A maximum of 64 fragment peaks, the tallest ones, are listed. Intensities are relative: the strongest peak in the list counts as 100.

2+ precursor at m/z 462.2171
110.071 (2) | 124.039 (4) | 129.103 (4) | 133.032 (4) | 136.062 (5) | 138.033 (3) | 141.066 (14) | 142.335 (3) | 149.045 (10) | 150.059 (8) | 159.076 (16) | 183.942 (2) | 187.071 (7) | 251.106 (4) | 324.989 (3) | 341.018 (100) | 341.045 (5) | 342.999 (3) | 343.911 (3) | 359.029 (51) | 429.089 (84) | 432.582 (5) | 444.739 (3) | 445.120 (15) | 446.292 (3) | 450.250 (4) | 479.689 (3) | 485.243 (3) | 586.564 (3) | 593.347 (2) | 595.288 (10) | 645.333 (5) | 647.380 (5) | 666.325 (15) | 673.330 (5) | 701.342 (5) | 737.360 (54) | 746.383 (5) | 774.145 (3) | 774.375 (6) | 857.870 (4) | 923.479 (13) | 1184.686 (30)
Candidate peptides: {"GEAARTSTM": "almost certain"}
Mods: none | Elemental formula: C35H62N12O15S | Monoisotopic mass: 922.4178 Da | Intensity explained: 26% | Backbone bonds with an ion: 6 of 8 | Protein match: ETS-related transcription factor Elf-1 (ELF1, P32519) | Species: Homo sapiens | Residues whose order the peaks leave open: G1-E2, T6-S7
Marked peaks: 150.059 y1, 159.076 a2, 187.071 b2, 251.106 y2, 485.243 b5, 595.288 y5, 645.333 a7, 666.325 y6, 673.330 b7, 737.360 y7, 746.383 a8, 774.375 b8

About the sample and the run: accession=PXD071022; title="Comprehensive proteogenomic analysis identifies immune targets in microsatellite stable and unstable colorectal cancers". Sample organism: Homo sapiens. Conditions of this sample: material: primary tumor tissue (colon); clinical group: colorectal adenocarcinoma; extract: HLA class I peptides (W6/32 immunoprecipitation). No protease was added before measurement. Analysis was carried out on Orbitrap Ascend.